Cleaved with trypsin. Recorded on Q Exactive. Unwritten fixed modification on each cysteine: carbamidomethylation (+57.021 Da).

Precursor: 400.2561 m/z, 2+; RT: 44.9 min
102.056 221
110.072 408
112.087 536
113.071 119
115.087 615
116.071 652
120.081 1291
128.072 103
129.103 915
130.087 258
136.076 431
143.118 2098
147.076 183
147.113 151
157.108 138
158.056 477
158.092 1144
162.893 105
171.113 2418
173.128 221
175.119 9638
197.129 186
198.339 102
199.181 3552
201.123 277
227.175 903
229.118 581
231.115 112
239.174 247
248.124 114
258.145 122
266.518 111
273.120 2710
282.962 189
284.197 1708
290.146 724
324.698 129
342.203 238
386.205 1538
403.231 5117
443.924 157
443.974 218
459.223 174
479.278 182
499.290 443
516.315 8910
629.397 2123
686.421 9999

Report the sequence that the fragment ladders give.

With m/z 400.2561 and charge 2+, the precursor has a neutral mass of 798.498 Da.

y ions read from the C-terminal end; the starting point is water plus a proton (19.018):
y1 175.119: +156.101 = R
y2 290.146: +115.027 = D
y3 403.231: +113.085 = L/I
y4 516.315: +113.084 = L/I
y5 629.397: +113.082 = L/I
y6 686.421: +57.024 = G
Going from the last y ion to the whole peptide (MH+): 113.08 = L/I

b series, N-terminal residue first, counted from a proton (1.007):
b2 171.113: +170.106 = a gap (could be A + V, or G + L/I, in either order)
b3 284.197: +113.084 = L/I

The matching peptide is LGIIIDR; 798.496 Da is its calculated mass. Telling L from I takes more than these masses.

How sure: secure, 98%
Annotation: 112.087 -> immonium R-NH3, 143.118 -> a2, 157.108 -> y1-H2O, 158.092 -> y1-NH3, 171.113 -> b2, 175.119 -> y1, 199.181 -> internal II-CO, 201.123 -> internal ID-CO, 227.175 -> internal II, 229.118 -> internal ID, 273.120 -> y2-NH3, 284.197 -> b3, 290.146 -> y2, 342.203 -> internal IID, 386.205 -> y3-NH3, 403.231 -> y3, 499.290 -> y4-NH3, 516.315 -> y4, 629.397 -> y5, 686.421 -> y6